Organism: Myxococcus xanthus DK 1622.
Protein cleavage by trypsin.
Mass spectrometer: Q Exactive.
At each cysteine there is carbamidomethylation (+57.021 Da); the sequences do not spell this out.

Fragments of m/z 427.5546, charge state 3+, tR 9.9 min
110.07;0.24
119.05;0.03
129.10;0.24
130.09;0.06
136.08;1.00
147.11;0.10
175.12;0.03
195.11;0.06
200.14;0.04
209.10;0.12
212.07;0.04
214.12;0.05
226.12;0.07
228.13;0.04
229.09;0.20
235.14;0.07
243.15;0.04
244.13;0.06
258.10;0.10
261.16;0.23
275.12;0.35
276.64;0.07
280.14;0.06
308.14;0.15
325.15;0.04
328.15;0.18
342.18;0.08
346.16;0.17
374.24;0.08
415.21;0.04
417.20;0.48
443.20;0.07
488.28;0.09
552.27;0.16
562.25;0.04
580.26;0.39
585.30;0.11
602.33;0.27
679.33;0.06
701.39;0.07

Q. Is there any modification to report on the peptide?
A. Modifications to report: none.

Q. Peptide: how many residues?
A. 11 residues long.

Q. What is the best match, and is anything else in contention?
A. HHAAYVNNLNK (0.99)

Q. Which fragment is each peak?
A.
- 136.08: Y immonium
- 417.20: b4
- 580.26: b5
- 275.12: b2
- 602.33: y5
- 110.07: H immonium
- 129.10: y1-H2O
- 261.16: y2
- 229.09: int(NN)
- 328.15: b3-H2O
- 346.16: b3
- 552.27: a5
- 209.10: b4++
- 585.30: y5-NH3
- 147.11: y1
- 488.28: y4
- 342.18: int(NNL)
- 374.24: y3
- 701.39: y6
- 443.20: int(HAAY)
- 244.13: y2-NH3
- 280.14: int(HAA)
- 679.33: b6
- 130.09: y1-NH3
- 214.12: int(VN)
- 228.13: int(NL)
- 200.14: int(NL-CO)
- 243.15: y2-H2O
- 562.25: b5-H2O